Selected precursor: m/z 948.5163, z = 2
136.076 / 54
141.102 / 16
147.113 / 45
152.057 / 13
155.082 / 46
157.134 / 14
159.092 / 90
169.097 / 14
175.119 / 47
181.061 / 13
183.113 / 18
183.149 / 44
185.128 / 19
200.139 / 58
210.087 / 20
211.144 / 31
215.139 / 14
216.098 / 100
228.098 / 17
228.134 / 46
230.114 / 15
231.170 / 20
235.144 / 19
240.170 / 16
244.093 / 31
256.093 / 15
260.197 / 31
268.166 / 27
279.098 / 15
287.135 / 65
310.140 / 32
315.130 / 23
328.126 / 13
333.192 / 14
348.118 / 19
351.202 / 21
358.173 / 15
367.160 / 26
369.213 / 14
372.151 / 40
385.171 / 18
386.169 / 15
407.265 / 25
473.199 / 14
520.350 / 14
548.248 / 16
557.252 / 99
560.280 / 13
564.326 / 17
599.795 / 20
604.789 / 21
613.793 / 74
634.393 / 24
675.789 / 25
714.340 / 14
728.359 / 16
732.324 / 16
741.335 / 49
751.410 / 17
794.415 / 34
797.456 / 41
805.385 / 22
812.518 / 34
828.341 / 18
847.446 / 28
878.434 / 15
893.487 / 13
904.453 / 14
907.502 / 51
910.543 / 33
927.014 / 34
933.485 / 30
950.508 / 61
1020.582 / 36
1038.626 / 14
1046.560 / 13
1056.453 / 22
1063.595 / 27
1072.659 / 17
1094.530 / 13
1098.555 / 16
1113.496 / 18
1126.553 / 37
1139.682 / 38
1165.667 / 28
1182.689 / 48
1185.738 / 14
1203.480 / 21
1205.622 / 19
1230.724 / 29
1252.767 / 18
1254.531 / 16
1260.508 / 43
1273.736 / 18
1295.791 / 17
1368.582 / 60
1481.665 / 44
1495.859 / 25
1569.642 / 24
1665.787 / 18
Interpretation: SQAADQITK[Carbamyl]LYNLFLK (90%)
Mods: carbamylation on K9; Elemental formula: C86H138N22O26; Theoretical neutral mass: 1895.0153 Da; Precursor error: +1.5 ppm; Intensity explained: 21%; Bond coverage: 12 of 15; Measured neutral mass: 1895.018 Da
Assignments:
imm Y: 136.08
y1: 147.11
b2: 216.10
y2: 260.20
b3: 287.14
int(ADQ): 315.13
b4: 358.17
int(QAAD): 386.17
y3: 407.27
b5: 473.20
y4: 520.35
y5: 634.39
b7: 714.34
y6: 797.46
y7: 910.54
y9-NH3: 1165.67
y9: 1182.69

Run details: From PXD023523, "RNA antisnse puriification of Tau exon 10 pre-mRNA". Species of origin: Homo sapiens. Experimental condition: strain: SH-SY5Y; material: cells; genotype: stably expressing Tau minigene; treatment: GAPDH mRNA probe pull-down (control); extract: RNA antisense purification after UV crosslinking. Protein digestion was performed with trypsin. Fragment spectra were generated by HCD and measured on Q Exactive HF.